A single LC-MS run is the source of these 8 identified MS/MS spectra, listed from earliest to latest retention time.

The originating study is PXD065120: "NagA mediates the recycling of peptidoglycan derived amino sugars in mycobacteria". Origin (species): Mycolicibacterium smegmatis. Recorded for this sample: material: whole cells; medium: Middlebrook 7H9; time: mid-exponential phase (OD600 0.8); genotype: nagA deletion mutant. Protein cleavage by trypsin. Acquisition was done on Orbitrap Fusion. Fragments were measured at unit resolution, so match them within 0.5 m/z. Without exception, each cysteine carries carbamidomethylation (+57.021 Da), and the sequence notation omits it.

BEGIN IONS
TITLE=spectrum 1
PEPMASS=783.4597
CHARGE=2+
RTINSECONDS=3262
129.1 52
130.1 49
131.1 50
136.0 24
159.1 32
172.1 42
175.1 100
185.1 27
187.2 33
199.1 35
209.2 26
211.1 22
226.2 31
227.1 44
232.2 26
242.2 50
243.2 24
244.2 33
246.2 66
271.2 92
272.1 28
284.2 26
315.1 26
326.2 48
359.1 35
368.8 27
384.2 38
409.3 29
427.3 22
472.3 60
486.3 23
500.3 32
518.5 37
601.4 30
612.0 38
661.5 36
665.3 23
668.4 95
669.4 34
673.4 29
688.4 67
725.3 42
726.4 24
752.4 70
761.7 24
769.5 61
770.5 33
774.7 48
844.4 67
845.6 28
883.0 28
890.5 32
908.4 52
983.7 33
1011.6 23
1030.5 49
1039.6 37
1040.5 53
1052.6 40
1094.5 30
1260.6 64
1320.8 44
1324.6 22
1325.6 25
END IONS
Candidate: GNVLLITINRPEAR - fairly confident
Calculated mass: 1564.9049 Da; Explained intensity: 19%; Bond coverage: 6 of 13; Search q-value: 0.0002
Labelled peaks:
mz,ion
172.1,b2
175.1,y1
246.2,y2
271.2,b3
384.2,b4
472.3,y4
774.7,prec-H2O^2
1320.8,b12

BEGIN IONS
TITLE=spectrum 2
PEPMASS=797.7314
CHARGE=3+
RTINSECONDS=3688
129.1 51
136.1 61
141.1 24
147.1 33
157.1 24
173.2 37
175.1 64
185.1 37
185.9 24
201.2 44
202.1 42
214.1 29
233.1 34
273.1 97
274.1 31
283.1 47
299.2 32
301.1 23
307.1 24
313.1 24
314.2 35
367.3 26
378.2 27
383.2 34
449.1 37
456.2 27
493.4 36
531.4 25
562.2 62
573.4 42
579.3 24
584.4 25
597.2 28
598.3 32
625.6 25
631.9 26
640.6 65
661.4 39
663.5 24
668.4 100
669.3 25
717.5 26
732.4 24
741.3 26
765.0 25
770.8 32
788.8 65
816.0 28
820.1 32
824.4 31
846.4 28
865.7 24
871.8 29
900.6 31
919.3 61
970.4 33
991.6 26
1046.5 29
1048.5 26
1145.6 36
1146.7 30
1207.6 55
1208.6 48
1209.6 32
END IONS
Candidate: TREPLAPYGSSSPAMNAVIAACK - confident
Calculated mass: 2390.1723 Da; Explained intensity: 31%; Bond coverage: 13 of 22; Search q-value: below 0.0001
Labelled peaks:
mz,ion
129.1,y1-H2O
136.1,imm. Y
147.1,y1
299.2,b5^2
307.1,y2
378.2,y3
383.2,b7^2
493.4,b9^2
562.2,y5
573.4,y11^2
579.3,b5-H2O
661.4,y6
663.5,b13-H2O^2
668.4,b6
669.3,b6 13C
732.4,y7
846.4,y8
1048.5,y10
1145.6,y11 or y22^2

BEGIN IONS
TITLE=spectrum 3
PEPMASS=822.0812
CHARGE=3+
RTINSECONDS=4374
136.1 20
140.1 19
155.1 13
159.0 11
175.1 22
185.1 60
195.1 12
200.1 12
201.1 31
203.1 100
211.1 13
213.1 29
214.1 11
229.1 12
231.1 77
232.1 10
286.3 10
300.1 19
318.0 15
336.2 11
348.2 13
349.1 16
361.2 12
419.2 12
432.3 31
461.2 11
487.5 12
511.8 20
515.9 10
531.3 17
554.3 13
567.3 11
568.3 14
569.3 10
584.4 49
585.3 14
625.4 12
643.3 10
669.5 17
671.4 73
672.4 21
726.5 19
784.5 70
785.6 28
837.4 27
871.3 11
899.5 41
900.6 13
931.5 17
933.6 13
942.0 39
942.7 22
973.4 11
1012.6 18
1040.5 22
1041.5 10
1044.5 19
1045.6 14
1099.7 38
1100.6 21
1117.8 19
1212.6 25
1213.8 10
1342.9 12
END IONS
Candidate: TEMGYPLHGHELSLDISPLQAR - confident
Calculated mass: 2463.2216 Da; Explained intensity: 56%; Bond coverage: 12 of 21; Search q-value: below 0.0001
Labelled peaks:
mz,ion
136.1,imm. Y
175.1,y1
203.1,a2
213.1,b2-H2O
229.1,y2-NH3
231.1,b2
336.2,y6^2
419.2,b4
567.3,y5-NH3
584.4,y5
585.3,y5 13C
671.4,y6
672.4,y6 13C
784.5,y7
785.6,y7 13C
837.4,y15^2
899.5,y8
900.6,y8 13C
942.0,y17^2
1012.6,y9
1099.7,y10
1100.6,y10 13C
1117.8,y20^2
1212.6,y11
1213.8,y11 13C

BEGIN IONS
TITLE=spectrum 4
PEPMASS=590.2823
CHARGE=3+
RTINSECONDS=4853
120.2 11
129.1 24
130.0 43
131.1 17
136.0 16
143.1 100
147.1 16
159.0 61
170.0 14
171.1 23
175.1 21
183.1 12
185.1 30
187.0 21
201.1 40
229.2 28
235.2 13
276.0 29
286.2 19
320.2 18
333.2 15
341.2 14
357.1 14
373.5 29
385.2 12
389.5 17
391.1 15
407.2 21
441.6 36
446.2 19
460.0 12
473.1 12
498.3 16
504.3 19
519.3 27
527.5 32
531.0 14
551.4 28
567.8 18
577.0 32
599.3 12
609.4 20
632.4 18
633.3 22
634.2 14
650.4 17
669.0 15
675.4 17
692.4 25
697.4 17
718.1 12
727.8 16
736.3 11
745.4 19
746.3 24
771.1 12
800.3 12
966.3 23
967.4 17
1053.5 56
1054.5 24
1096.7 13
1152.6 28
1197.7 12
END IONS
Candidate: IDFGALVSGYHSDMTR - confident
Calculated mass: 1767.8250 Da; Explained intensity: 38%; Bond coverage: 12 of 15; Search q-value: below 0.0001
Labelled peaks:
mz,ion
120.2,imm. F
136.0,imm. Y
175.1,y1
201.1,a2
229.2,b2
276.0,y2
385.2,y10^3
407.2,y3
504.3,b5
527.5,y9^2
577.0,y10^2
599.3,b6-H2O
609.4,y5
633.3,y11^2
669.0,y12^2
697.4,y13^2
746.3,y6
771.1,y14^2
966.3,y8
967.4,y8 13C
1053.5,y9
1054.5,y9 13C
1152.6,y10

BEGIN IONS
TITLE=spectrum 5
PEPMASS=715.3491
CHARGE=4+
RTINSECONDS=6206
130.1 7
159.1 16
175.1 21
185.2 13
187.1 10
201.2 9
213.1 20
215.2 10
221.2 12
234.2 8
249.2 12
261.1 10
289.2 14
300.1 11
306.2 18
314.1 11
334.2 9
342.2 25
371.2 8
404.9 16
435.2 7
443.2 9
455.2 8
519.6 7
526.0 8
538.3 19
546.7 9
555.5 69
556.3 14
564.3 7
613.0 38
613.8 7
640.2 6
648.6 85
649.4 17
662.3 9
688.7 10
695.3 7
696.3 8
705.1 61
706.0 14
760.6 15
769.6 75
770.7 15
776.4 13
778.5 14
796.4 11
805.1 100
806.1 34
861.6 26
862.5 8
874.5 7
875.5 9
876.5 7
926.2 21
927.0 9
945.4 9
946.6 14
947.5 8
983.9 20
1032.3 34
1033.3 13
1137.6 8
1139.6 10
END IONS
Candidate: WFTFLTPDELAELADATENRPHER - confident
Calculated mass: 2857.3671 Da; Explained intensity: 62%; Bond coverage: 17 of 23; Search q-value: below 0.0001
Labelled peaks:
mz,ion
159.1,imm. W
175.1,y1
221.2,y3^2
306.2,a2
334.2,b2
404.9,y6^2
435.2,b3
538.3,y4
555.5,y9^2
564.3,b4-H2O
613.0,y10^2
648.6,y11^2
688.7,y18^3
695.3,b5
705.1,y12^2
769.6,y13^2
778.5,b6-H2O
796.4,b6
805.1,y14^2
861.6,y15^2
875.5,b15^2 or b7-H2O
926.2,y16^2
983.9,y17^2
1032.3,y18^2
1137.6,b9

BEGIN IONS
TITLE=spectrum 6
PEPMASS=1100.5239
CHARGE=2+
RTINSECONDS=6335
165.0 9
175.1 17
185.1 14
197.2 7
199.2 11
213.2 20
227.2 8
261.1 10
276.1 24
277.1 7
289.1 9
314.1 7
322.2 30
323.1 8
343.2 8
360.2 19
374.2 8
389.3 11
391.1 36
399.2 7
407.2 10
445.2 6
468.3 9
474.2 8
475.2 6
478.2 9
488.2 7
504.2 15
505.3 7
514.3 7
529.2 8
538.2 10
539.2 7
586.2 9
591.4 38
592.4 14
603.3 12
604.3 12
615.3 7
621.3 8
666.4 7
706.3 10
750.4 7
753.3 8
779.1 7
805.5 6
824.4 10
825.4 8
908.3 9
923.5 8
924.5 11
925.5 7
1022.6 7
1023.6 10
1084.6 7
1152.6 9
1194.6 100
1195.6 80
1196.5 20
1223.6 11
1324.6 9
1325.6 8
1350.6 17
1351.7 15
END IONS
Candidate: LLDGSDEFTAEVVASATGDFR - fairly confident
Calculated mass: 2199.0332 Da; Explained intensity: 15%; Bond coverage: 9 of 20; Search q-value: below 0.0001
Labelled peaks:
mz,ion
175.1,y1
199.2,a2
227.2,b2
314.1,a3
322.2,y2
399.2,b4
468.3,b5-H2O
666.4,y6
753.3,y7
824.4,y8
923.5,y9
1022.6,y10

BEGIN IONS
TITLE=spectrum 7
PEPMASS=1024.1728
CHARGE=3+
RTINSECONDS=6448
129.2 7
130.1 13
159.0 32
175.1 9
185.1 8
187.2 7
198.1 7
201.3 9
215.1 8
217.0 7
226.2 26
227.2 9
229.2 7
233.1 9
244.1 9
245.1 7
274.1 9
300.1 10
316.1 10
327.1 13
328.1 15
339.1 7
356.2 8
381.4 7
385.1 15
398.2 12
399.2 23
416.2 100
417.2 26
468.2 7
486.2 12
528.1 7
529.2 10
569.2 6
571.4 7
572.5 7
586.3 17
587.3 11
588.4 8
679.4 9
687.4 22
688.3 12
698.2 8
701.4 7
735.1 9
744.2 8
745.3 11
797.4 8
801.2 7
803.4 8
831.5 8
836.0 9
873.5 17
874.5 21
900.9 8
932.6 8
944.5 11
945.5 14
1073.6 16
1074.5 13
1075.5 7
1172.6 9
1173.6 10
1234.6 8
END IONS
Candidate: ENLM(+15.99)LKEEVGPDDIAEVVEAWTGIPSGR - confident
Calculated mass: 3069.4965 Da; Explained intensity: 57%; Bond coverage: 14 of 27; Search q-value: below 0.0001
Labelled peaks:
mz,ion
159.0,imm. W
175.1,y1
215.1,y2-NH3
226.2,b2-H2O
244.1,b2
339.1,b3-H2O
398.2,y4-H2O
399.2,y4-NH3
416.2,y4
417.2,y4 13C
486.2,b4-H2O
529.2,y5
569.2,y6-NH3
586.3,y6
687.4,y7
688.3,y7 13C
745.3,b6
836.0,b15^2
873.5,y8
874.5,b7
900.9,b16^2
944.5,y9
1073.6,y10
1074.5,y10 13C
1172.6,y11

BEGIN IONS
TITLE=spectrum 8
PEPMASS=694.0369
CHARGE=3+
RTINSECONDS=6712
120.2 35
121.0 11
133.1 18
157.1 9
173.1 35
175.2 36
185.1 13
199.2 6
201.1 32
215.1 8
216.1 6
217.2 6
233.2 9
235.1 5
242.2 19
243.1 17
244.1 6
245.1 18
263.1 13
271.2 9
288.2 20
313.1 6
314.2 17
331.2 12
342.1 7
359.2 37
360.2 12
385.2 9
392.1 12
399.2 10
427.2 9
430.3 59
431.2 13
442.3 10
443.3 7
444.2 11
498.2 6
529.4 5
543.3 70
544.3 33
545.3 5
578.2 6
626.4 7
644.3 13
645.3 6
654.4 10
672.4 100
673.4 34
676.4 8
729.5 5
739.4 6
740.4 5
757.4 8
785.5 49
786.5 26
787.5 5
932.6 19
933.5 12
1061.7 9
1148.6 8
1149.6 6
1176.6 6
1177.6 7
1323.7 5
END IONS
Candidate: SLIQSDIFDEFLELAAIR - confident
Calculated mass: 2079.0888 Da; Explained intensity: 73%; Bond coverage: 16 of 17; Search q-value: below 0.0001
Labelled peaks:
mz,ion
120.2,imm. F
157.1,y1-H2O
173.1,a2
175.2,y1
201.1,b2
271.2,y2-NH3
288.2,y2
314.2,b3
342.1,y3-NH3
359.2,y3
360.2,y3 13C
430.3,y4
431.2,y4 13C
442.3,b4
529.4,b5
543.3,y5
544.3,y5 13C
626.4,b6-H2O
644.3,b6
645.3,b6 13C
654.4,y6-H2O
672.4,y6
673.4,y6 13C
739.4,b7-H2O
757.4,b7
785.5,y7
786.5,y7 13C
932.6,y8
933.5,y8 13C
1061.7,y9
1148.6,b10
1149.6,b10 13C
1176.6,y10
1323.7,y11